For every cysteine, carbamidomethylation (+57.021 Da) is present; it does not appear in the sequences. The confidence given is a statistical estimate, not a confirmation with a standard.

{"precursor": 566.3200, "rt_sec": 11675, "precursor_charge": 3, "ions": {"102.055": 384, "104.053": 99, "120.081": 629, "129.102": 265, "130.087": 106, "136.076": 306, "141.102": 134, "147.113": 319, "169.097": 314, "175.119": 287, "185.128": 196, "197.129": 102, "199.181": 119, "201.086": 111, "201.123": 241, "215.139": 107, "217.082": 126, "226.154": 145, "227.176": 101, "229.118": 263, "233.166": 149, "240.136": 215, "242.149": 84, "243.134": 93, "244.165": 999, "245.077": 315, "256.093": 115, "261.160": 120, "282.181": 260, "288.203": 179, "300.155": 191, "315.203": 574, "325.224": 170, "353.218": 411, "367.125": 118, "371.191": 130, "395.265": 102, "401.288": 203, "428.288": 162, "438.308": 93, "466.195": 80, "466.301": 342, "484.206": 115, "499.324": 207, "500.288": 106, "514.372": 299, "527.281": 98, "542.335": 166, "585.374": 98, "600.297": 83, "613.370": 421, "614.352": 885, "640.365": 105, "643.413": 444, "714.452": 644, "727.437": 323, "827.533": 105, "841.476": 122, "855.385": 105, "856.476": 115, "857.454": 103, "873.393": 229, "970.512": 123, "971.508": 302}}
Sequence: APAIIFIDELDAIAPK (0.99)
Formula: C80H129N17O23 | Mass error: -3.9 ppm | Protein match: Transitional endoplasmic reticulum ATPase (VCP, P55072) | Precursor neutral mass: 1695.938 Da | Order not fixed by the main ion series: A1-P2
Fragment matches:
102.055  imm. E
120.081  imm. F
129.102  y(1)-18
130.087  y(1)-17
141.102  a(2)
147.113  y(1)
169.097  b(2)
185.128  int(AI)
199.181  int(II-28)
201.123  int(ID-28)
215.139  int(EL-28)
217.082  int(DE-28)
226.154  y(2)-18
227.176  int(II)
229.118  int(ID)
233.166  int(IF-28)
240.136  b(3)
243.134  int(EL)
244.165  y(2)
245.077  int(DE)
261.160  int(IF)
282.181  int(PAI)
300.155  int(LDA)
315.203  y(3)
325.224  a(4)
353.218  b(4)
371.191  int(DAIA)
395.265  int(PAII)
428.288  y(4)
438.308  a(5)
466.301  b(5)
499.324  y(5)
542.335  int(PAIIF)
585.374  a(6)
613.370  b(6)
614.352  y(6)
727.437  y(7)
841.476  b(8)
856.476  y(8)
971.508  y(9)

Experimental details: Sample source (organism): Homo sapiens. Conditions of this sample: material: prostate tissue, FFPE radical prostatectomy; method: Super-SILAC spike-in standard, Q Exactive; extract: whole cell protein extract, FASP digest, SAX fractionation. Precursors were fragmented using HCD.